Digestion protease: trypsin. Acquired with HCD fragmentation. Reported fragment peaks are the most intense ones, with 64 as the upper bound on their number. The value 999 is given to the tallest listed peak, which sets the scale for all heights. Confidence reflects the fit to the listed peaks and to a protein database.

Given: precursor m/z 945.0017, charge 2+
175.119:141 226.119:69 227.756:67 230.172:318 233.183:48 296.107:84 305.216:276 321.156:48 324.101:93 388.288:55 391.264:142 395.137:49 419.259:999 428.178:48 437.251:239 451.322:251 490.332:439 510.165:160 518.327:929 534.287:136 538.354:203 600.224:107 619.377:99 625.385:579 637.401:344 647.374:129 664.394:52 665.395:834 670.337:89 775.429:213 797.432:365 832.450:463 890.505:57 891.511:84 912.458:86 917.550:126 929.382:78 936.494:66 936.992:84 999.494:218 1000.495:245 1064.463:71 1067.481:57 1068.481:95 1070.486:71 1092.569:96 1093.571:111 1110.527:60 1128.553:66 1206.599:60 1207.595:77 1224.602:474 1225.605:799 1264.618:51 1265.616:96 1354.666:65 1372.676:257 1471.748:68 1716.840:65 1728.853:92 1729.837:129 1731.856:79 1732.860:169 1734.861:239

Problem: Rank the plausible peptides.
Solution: [TMTpro]-NVFPQSDGDSSK[TMTpro] [very strong, 99%]

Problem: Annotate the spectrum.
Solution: 451.322 y1 | 538.354 y2 | 625.385 y3 | 797.432 y5 | 912.458 y6 | 999.494 y7 | 1224.602 y9 | 419.259 b1 | 518.327 b2 | 665.395 b3 | 890.505 b5 | 1092.569 b7 | 1264.618 b9 | 1110.527 y8-NH3 | 1206.599 y9-H2O | 391.264 a1 | 490.332 a2 | 637.401 a3 | 936.494 p-NH3^2+ | 226.119 int(PQ) | 428.178 int(PQSD) | 600.224 int(PQSDGD) | 305.216 cleaved tag | 936.992 p-NH3^2+ isotope | 1000.495 y7 isotope | 1093.571 b7 isotope | 1207.595 y9-H2O isotope

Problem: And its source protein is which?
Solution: Heat shock 70 kDa protein 4L (HSPA4L, O95757), residues 466 to 477.

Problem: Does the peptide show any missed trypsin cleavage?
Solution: There are none.